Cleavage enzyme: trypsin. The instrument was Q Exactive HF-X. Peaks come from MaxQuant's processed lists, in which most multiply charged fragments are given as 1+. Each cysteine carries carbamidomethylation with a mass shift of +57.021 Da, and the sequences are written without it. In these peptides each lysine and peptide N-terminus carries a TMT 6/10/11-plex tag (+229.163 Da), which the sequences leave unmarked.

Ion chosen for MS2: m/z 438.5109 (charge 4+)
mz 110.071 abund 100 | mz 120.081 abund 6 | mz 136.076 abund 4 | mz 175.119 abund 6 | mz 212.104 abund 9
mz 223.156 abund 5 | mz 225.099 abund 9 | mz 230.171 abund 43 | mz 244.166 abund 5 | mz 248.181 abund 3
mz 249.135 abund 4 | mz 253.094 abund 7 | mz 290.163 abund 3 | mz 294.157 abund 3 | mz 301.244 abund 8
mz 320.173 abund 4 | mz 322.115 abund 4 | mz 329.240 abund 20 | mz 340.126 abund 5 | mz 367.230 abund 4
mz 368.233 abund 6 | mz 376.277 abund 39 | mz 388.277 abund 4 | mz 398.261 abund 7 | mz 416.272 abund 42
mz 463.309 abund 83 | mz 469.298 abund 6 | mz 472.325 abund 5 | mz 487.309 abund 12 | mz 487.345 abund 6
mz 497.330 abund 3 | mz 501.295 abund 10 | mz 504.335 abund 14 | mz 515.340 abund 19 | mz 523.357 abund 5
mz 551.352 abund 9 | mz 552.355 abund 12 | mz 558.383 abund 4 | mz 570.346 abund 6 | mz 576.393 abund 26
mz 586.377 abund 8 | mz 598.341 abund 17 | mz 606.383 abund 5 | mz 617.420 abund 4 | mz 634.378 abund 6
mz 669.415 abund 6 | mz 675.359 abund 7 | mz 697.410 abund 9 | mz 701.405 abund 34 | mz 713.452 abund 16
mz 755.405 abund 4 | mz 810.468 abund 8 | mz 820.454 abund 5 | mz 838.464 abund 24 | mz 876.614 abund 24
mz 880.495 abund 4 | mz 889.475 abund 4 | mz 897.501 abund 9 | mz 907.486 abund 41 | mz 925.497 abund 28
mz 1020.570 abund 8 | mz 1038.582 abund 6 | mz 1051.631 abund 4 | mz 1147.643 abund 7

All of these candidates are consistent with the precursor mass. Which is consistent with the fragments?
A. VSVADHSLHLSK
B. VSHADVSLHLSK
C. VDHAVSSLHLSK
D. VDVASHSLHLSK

A, i.e. VSVADHSLHLSK. Matching b and y ions: 12 for A, 9 for B, 9 for C and 9 for D.

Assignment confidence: 99%
Annotation:
376.28: y1+ +K
463.31: y2+ +S
576.39: y3+ +L
713.45: y4+ +H
329.24: b1+ +V
416.27: b2+ +S
515.34: b3+ +V
586.38: b4+ +A
701.41: b5+ +D
838.46: b6+ +H
925.50: b7+ +S
1038.58: b8+ +L
223.16: y2-H2O++
558.38: y3-H2O+
1147.64: y8-H2O+
398.26: b2-H2O+
497.33: b3-H2O+
820.45: b6-H2O+
907.49: b7-H2O+
1020.57: b8-H2O+
301.24: a1+
388.28: a2+
487.35: a3+
810.47: a6+
897.50: a7+
225.10: int(HS)
253.09: int(DH)
322.12: int(DHS-H2O)
340.13: int(DHS)
110.07: Imm-H
230.17: intact tag